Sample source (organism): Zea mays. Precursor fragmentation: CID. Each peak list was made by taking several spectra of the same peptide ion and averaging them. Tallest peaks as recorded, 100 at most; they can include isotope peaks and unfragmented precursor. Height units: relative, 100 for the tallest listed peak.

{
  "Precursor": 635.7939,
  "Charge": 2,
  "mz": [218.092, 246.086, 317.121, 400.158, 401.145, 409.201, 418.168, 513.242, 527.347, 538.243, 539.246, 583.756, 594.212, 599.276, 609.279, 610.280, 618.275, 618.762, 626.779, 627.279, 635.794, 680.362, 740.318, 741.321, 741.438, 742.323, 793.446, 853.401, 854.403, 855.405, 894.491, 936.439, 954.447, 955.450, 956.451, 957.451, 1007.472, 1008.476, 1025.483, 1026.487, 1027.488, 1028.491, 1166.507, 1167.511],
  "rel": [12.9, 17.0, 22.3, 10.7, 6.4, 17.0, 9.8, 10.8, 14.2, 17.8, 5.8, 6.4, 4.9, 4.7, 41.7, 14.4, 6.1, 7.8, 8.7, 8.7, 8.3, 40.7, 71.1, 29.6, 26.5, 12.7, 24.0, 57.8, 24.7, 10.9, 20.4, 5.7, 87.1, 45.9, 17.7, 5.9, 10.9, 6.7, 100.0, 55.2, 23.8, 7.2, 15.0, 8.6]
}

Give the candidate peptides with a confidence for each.
NMATLMAEFDK, confident

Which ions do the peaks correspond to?
218.092 -> a2, 246.086 -> b2, 317.121 -> b3, 400.158 -> b4-H2O, 401.145 -> b4-NH3, 409.201 -> y3, 418.168 -> b4, 513.242 -> y9++, 538.243 -> y4, 539.246 -> y4 iso1, 609.279 -> y5, 610.280 -> y5 iso1, 626.779 -> precursor-H2O++, 627.279 -> precursor-H2O++ iso1, 635.794 -> precursor++, 740.318 -> y6, 741.321 -> y6 iso1, 742.323 -> y6 iso2, 853.401 -> y7, 854.403 -> y7 iso1, 855.405 -> y7 iso2, 936.439 -> y8-H2O, 954.447 -> y8, 955.450 -> y8 iso1, 956.451 -> y8 iso2, 957.451 -> y8 iso3, 1007.472 -> y9-H2O, 1008.476 -> y9-H2O iso1, 1025.483 -> y9, 1026.487 -> y9 iso1, 1027.488 -> y9 iso2, 1028.491 -> y9 iso3

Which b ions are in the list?
b2, b3 and b4.

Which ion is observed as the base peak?
The peak at m/z 1025.483 is assigned to y9, which represents the last 9 residues (ATLMAEFDK), charge 1+.